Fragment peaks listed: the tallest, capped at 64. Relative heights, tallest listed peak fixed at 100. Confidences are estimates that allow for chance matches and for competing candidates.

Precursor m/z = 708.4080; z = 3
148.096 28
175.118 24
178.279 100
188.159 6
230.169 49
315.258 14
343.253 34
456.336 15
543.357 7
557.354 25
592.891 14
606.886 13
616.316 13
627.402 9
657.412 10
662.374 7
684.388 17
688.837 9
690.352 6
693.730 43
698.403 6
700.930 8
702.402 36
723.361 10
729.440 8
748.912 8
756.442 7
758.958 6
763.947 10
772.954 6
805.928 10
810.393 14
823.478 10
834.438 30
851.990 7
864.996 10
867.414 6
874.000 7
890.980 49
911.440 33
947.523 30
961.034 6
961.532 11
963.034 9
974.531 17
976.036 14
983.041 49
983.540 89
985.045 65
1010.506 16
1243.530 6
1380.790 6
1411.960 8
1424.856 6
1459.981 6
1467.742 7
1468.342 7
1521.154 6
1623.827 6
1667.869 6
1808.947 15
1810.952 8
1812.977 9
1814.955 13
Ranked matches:
1. (tmt)-LIGNEK(tmt)VTSGSTTTTR (prob. 0.99)
Modified residues: a TMT 6/10/11-plex tag on the N-terminus and a TMT 6/10/11-plex tag on K6
Calculated mass: 2122.1999 Da
Intensity explained: 43%
Observed mass: 2122.202 Da
Order not shown by the fragments: none
Assigned peaks: 175.12 y(1); 723.36 y(7); 810.39 y(8); 911.44 y(9); 1010.51 y(10); 684.39 y(11)²⁺; 748.91 y(12)²⁺; 805.93 y(13)²⁺; 1667.87 y(14); 834.44 y(14)²⁺; 890.98 y(15)²⁺; 343.25 b(1); 456.34 b(2); 627.40 b(4); 756.44 b(5); 557.35 b(6)²⁺; 606.89 b(7)²⁺; 657.41 b(8)²⁺; 700.93 b(9)²⁺; 729.44 b(10)²⁺; 772.95 b(11)²⁺; 823.48 b(12)²⁺; 874.00 b(13)²⁺; 763.95 b(11)-H2O²⁺; 865.00 b(13)-H2O²⁺; 315.26 a(1); 702.40 prec-H2O³⁺; 230.17 intact tag

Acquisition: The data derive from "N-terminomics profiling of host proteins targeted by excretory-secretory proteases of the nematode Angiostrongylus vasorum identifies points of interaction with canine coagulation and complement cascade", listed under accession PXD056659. Organisms in this study: Canis lupus familiaris and Angiostrongylus vasorum. Recorded for this sample: material: plasma (citrate); health: healthy; tmt channels: Angiostrongylus vasorum ESP-treated and PBS control, 5 dogs each; extract: post-polymer N-terminal peptides (TAILS). Proteins were digested with trypsin. Fragmentation: HCD; instrument: Orbitrap Fusion Lumos.